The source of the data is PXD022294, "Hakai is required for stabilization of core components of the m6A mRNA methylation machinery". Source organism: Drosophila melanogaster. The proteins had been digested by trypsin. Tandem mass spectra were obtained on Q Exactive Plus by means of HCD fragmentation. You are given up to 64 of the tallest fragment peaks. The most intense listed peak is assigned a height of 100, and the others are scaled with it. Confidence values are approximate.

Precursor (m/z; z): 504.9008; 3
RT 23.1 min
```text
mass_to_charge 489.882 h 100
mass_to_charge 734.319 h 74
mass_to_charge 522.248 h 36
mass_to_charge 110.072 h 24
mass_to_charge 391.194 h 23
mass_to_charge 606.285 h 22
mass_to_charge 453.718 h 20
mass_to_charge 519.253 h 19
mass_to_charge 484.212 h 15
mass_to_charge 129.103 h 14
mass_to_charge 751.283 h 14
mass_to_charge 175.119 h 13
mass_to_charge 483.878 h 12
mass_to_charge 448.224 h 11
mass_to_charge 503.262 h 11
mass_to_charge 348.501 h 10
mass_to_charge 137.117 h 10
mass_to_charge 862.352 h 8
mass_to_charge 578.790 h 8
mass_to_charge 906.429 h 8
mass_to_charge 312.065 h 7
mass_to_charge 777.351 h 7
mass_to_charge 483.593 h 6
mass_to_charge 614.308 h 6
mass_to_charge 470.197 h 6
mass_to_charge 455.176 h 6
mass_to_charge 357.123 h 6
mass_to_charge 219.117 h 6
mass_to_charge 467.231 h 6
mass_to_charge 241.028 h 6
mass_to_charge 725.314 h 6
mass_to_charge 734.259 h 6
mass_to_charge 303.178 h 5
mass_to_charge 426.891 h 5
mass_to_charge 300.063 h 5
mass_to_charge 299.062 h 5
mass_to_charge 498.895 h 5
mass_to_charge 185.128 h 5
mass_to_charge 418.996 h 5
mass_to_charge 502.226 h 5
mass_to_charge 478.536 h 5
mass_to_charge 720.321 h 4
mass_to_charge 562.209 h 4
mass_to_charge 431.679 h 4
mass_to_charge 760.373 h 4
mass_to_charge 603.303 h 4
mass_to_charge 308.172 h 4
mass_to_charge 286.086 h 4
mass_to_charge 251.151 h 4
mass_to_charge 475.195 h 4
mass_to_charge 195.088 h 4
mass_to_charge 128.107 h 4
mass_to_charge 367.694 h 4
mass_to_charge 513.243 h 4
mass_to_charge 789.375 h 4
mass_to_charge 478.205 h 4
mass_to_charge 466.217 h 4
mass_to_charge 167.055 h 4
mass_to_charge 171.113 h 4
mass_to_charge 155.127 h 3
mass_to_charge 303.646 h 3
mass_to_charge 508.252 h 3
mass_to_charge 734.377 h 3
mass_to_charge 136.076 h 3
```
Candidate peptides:
  C(+125.05)GAIHGDKSQSER	very high
Chemical formula: C60H97N21O23S; Precursor mass error: +1.2 ppm; Explained intensity: 33%; Neutral mass: 1511.681 Da
Assigned peaks: 110.072 = H immonium | 175.119 = y1 | 286.086 = b2 | 303.646 = y5 2+ | 308.172 = int IHG | 357.123 = b3 | 367.694 = y6 2+ | 391.194 = y3 | 453.718 = y8 2+ | 498.895 = p-H2O 3+ | 502.226 = y4-NH3 | 513.243 = y9-H2O 2+ | 519.253 = y4 | 522.248 = y9 2+ | 578.790 = y10 2+ | 606.285 = y5 | 614.308 = y11 2+ | 734.377 = y6 | 906.429 = y8